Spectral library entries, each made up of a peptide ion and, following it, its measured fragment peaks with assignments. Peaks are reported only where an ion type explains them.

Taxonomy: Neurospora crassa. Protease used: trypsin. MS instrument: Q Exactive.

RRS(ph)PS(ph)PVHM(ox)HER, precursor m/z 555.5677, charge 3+
110.07 <100> imm(H)
175.12 <58> y1
323.64 <35> b5-H3PO4++
112.09 <29> imm(R-NH3)
661.32 <17> y5-CH4SO
331.16 <16> y5-CH4SO++
524.26 <15> y4-CH4SO
857.44 <13> y7-CH4SO
191.62 <12> b3-H3PO4++
382.23 <10> b3-H3PO4
441.22 <10> y3
158.09 <9> y1-NH3
157.11 <9> b2++
102.06 <9> imm(E)
363.17 <6> y5++
How sure: almost certain

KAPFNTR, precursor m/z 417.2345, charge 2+
634.33 <100> y5
175.12 <56> y1
537.28 <38> y4
705.37 <30> y6
120.08 <24> imm(F)
317.67 <23> y5++
390.21 <16> y3
373.19 <13> y3-NH3
158.09 <11> y1-NH3
182.13 <11> b2-H2O
200.14 <10> b2
617.31 <8> y5-NH3
359.17 <8> internal PFN
276.17 <8> y2
183.11 <8> b2-NH3
112.09 <7> imm(R-NH3)
How sure: almost certain

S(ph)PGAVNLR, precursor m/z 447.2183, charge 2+
224.10 <100> b3-H3PO4
572.35 <67> y5
175.12 <59> y1
629.37 <35> y6
501.31 <22> y4
402.25 <15> y3
167.08 <14> b2-H3PO4
158.09 <13> y1-NH3
112.09 <10> imm(R-NH3)
363.72 <10> y7++
285.15 <6> internal AVN
265.06 <5> b2
288.20 <4> y2
How sure: highly likely